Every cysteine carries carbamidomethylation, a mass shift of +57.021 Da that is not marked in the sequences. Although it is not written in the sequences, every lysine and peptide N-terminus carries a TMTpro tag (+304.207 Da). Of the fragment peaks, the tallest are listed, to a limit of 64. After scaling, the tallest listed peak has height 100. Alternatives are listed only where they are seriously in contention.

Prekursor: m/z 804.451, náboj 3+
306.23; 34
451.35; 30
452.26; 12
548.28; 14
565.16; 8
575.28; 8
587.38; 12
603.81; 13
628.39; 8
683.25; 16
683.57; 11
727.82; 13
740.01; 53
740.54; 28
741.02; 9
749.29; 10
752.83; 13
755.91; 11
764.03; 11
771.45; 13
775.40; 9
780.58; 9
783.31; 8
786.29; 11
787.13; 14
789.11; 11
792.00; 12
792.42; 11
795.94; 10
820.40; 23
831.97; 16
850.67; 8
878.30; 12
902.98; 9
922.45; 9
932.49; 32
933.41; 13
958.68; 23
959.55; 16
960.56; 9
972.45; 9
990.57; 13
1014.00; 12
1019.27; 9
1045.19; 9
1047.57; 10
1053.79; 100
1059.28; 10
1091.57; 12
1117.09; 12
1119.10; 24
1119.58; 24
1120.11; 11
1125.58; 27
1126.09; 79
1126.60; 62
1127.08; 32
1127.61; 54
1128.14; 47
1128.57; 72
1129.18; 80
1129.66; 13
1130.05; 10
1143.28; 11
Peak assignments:
* 306.23 = y2 +MR
* 749.29 = y6
* 820.40 = y7 +A
* 850.67 = b2 +KL
* 683.57 = b6^2+
* 740.01 = b7^2+ +L
* 831.97 = b9^2+ +LA
* 1053.79 = b13^2+
* 1119.10 = b14^2+ +M
Putative IDs:
1. KLQEEELLATQVDMR | very strong, 99%
PTMs: only the fixed ones
Chemical formula: C92[13C]14H181N23[15N]4O33S
Theoretical neutral mass: 2410.3387 Da
Cleavages seen: 7 of 14
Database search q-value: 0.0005
Protein's organism: Homo sapiens
Precursor neutral mass: 2410.331 Da
Order not shown by the fragments: K1-L2, Q3-E6, T10-D13

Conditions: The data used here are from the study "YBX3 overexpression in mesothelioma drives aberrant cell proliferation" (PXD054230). The origin of the sample is Homo sapiens. The sample: material: cultured cells; mixed conditions: mesothelioma patient-derived cell lines 7T, 8T, 13T and healthy primary control cells. Peptides were produced with trypsin as the protease. Fragmentation by CID; spectra measured on Orbitrap Fusion Lumos. Fragment m/z values are accurate only to about 0.5.